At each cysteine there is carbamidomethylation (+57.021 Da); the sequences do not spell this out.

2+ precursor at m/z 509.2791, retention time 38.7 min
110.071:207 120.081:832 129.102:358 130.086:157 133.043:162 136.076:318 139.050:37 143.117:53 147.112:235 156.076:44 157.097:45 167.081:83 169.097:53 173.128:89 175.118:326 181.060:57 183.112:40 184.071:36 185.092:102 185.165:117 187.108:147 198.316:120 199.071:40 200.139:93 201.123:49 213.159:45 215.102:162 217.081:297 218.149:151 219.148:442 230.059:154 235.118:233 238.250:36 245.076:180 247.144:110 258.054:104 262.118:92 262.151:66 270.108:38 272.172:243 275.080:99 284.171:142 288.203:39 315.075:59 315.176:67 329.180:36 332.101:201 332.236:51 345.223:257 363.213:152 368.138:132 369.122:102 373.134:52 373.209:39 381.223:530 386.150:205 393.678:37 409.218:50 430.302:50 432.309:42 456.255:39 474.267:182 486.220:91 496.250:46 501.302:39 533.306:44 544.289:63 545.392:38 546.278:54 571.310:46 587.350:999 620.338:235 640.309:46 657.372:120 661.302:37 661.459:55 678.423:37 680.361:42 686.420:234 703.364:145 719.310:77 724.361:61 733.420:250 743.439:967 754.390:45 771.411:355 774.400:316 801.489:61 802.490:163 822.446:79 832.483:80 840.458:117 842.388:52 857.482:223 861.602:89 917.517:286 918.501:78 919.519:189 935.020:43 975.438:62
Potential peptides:
#1 VFNLYPHK, 0.99
Modifications: none
Monoisotopic mass: 1016.5444 Da
Precursor mass error: -0.7 ppm
Explained intensity: 29%
Bonds covered: 6 of 7
Source protein: dihydropyrimidinase (G4VES1)
Protein's organism: Schistosoma mansoni
Neutral mass: 1016.544 Da
Stretches of unproven order: V1-F2
Peak assignments: 120.081 immonium F, 381.223 y3, 219.148 a2, 129.102 y1-H2O, 771.411 y6, 136.076 immonium Y, 147.112 y1, 110.071 immonium H, 474.267 b4, 130.086 y1-NH3, 363.213 y3-H2O, 284.171 y2, 657.372 y5, 247.144 b2, 544.289 y4, 754.390 y6-NH3, 456.255 b4-H2O
Another precursor seems to contribute: CNGVLEGIR (2+, m/z 509.26): 175.118 y1, 275.080 b2, 288.203 y2, 332.101 b3, 345.223 y3, 587.350 y5, 686.420 y6, 743.439 y7, 857.482 y8

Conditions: Organism(s): Schistosoma mansoni. Protein cleavage by trypsin. Mass spectrometer used: Q Exactive HF.